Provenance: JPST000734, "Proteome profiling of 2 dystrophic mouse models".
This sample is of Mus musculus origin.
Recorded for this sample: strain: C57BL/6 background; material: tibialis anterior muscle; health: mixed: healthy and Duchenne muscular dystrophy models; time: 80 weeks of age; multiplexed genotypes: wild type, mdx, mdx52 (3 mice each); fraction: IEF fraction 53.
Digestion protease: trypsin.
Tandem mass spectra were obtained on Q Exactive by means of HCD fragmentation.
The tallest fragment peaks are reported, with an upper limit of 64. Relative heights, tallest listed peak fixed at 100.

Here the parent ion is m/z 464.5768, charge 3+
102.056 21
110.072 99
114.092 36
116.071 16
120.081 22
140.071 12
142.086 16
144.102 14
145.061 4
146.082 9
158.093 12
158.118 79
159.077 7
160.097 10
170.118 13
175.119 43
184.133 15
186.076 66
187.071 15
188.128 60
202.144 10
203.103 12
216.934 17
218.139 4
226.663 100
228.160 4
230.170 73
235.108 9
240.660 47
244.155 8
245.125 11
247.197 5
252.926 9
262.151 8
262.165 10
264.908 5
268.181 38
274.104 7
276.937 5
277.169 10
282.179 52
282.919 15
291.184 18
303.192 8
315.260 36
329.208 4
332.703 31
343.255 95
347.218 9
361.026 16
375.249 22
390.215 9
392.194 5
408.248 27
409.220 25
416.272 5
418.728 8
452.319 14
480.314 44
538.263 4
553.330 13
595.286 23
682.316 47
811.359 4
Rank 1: [TMT6plex]-LHTESGEFSR
P(correct): 99%
Not ruled out: none in contention
Chemical formula: C57[13C]4H95N16[15N]O20
Calculated mass: 1390.7044 Da
Bond coverage: 9 of 9
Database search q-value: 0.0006
Source protein: Myosin-4 (Myh4, Q5SX39)
Organism: Mus musculus
Interpreted peaks: {"E immonium": 102.056, "H immonium": 110.072, "F immonium": 120.081, "int. SG": 145.061, "y1-NH3": 158.093, "int. GE-CO": 159.077, "y1": 175.119, "int. GE": 187.071, "whole tag": 230.170, "int. FS": 235.108, "b2++": 240.660, "y2-NH3": 245.125, "y2": 262.151, "int. ESG": 274.104, "b3-H2O++": 282.179, "b3++": 291.184, "a1": 315.260, "b1": 343.255, "b5-H2O++": 390.215, "y3-NH3": 392.194, "y3": 409.220, "b6-H2O++": 418.728, "a2": 452.319, "b2": 480.314, "y4": 538.263, "y5": 595.286, "y6": 682.316, "y7": 811.359}